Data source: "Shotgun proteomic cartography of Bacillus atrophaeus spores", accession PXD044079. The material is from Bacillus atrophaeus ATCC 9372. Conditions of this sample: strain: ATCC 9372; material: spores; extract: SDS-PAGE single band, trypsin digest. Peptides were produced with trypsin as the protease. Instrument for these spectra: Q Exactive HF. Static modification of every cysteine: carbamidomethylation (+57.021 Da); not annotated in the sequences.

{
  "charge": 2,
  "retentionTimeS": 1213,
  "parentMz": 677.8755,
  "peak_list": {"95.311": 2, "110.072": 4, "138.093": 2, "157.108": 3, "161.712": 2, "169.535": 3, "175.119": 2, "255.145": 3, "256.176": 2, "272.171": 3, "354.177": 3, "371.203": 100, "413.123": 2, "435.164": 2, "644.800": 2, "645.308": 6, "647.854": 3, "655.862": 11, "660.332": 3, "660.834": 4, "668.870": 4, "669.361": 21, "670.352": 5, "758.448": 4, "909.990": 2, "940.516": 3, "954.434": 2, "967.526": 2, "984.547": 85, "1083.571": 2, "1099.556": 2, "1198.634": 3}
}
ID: RVDPETGKVTPR, probability 0.99
Chemical formula: C57H99N19O19; Monoisotopic mass: 1353.7365 Da; Precursor mass error: -0.0 ppm; Intensity explained: 81%; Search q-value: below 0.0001; From protein: DNA-directed RNA polymerase subunit beta (rpoB, A0ABM5M3Q1); Position in protein: 549-560; Protein's organism: Bacillus atrophaeus
Peak identities: 175.119 = y1, 272.171 = y2, 758.448 = y7, 984.547 = y9, 1099.556 = y10, 1198.634 = y11, 256.176 = b2, 371.203 = b3, 1083.571 = b10, 157.108 = y1-H2O, 255.145 = y2-NH3, 967.526 = y9-NH3, 354.177 = b3-NH3, 668.870 = precursor-H2O(2+), 669.361 = precursor-NH3(2+)